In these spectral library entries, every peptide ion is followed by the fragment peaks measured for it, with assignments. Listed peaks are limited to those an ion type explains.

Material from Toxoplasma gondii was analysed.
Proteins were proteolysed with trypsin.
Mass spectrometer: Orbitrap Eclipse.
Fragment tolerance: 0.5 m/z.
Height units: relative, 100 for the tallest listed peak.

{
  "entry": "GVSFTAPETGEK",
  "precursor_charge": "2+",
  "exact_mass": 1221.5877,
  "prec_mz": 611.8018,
  "peak_list": [[129.1, 62, "a2"], [147.2, 19, "y1"], [157.1, 47, "b2"], [226.1, 20, "b3-H2O"], [244.1, 17, "b3"], [333.2, 13, "y3"], [373.2, 22, "b4-H2O"], [434.3, 18, "y4"], [492.2, 14, "b5"], [602.9, 52, "precursor-H2O 2+"], [660.4, 100, "y6"], [661.4, 34, "y6 isotope"], [731.5, 51, "y7"], [732.4, 20, "y7 isotope"], [832.5, 64, "y8"], [833.5, 35, "y8 isotope"], [979.7, 14, "y9"], [1066.6, 27, "y10"], [1067.7, 22, "y10 isotope"]]
}
Conf.: confident

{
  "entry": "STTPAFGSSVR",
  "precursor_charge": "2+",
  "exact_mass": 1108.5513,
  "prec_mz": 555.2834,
  "peak_list": [[120.1, 10, "imm. F"], [161.2, 5, "a2"], [171.0, 21, "b2-H2O"], [175.1, 8, "y1"], [189.2, 6, "b2"], [272.1, 25, "b3-H2O"], [326.7, 2, "y6 2+"], [343.2, 2, "y3-H2O"], [361.3, 2, "y3"], [411.0, 67, "y8 2+"], [448.3, 4, "y4"], [452.4, 31, "y9-H2O 2+"], [461.4, 14, "y9 2+"], [505.3, 35, "y5"], [506.3, 7, "y5 isotope"], [652.4, 62, "y6"], [653.4, 19, "y6 isotope"], [723.5, 35, "y7"], [724.5, 12, "y7 isotope"], [802.5, 2, "y8-H2O"], [803.4, 4, "y8-NH3"], [820.5, 100, "y8"], [821.6, 38, "y8 isotope"], [921.6, 10, "y9"], [922.6, 6, "y9 isotope"]]
}
Conf.: confident